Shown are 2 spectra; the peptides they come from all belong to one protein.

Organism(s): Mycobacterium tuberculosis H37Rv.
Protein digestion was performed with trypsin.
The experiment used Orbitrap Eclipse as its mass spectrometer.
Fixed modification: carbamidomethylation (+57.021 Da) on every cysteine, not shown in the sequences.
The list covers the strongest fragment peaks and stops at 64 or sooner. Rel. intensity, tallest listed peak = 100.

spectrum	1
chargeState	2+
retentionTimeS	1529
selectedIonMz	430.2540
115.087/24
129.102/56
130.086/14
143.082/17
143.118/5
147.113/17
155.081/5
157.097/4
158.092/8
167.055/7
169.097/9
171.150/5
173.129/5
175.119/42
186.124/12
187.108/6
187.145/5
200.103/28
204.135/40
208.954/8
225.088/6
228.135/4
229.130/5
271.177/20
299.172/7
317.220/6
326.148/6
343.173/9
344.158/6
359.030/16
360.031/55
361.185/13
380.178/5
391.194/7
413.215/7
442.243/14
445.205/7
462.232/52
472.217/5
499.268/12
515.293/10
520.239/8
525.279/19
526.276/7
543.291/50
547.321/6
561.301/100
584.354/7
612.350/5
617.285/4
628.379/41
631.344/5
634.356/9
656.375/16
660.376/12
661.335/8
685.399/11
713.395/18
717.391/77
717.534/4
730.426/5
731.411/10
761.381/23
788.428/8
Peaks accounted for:
147.113 → y1 +K
204.135 → y2 +G
317.220 → y3 +I
343.173 → b3 +RGE
442.243 → b4 +V
543.291 → b5 +T
656.375 → b6 +I
713.395 → b7 +G
129.102 → y1-H2O
130.086 → y1-NH3
186.124 → y2-H2O
187.108 → y2-NH3
326.148 → b3-NH3
525.279 → b5-H2O
515.293 → a5
628.379 → a6
685.399 → a7
Sequences that fit: {"RGEVTIGK": 0.99}
Probably co-isolated: AAGVVTGER, 2+, precursor 430.24. Ions: b2 143.082, y1 175.119, b3 200.103, b4 299.172, y3 361.185, y4 462.232, y5 561.301, y7 717.391, y8 788.428

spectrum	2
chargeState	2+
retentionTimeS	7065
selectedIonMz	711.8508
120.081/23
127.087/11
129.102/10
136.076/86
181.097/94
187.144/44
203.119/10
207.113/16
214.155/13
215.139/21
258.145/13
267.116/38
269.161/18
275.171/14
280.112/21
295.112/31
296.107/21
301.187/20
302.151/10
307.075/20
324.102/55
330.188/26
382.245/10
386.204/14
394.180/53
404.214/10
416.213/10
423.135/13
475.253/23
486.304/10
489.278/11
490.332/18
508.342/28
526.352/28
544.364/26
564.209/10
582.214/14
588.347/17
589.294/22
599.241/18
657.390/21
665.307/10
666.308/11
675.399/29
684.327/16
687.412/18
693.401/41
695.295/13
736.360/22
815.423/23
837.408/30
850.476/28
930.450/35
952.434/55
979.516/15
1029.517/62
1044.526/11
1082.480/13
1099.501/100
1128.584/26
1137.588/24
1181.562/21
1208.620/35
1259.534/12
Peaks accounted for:
301.187 → y3 +GPK
416.213 → y4 +D
815.423 → y8
930.450 → y9 +D
1029.517 → y10 +V
1128.584 → y11 +V
295.112 → b2 +M[+15.9949]F
394.180 → b3 +V
129.102 → y1-H2O
267.116 → a2
120.081 → immonium F
Sequences that fit: {"M[+15.9949]FVVDTGQLDGPK": 0.99}
Probably co-isolated: YCFDTFNAEQK, 2+, precursor 711.80. Ions: y2 275.171, b2 324.102, y3 404.214, y4 475.253, y5 589.294, y6 736.360, y7 837.408, y8 952.434, y9 1099.501, y10 1259.534

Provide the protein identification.
DNA ADP-ribosyl glycohydrolase (darG, O53605).

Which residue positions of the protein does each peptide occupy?
RGEVTIGK (52-59), MFVVDTGQLDGPK (60-72).

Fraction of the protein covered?
Covered residues: 21/352 (6%).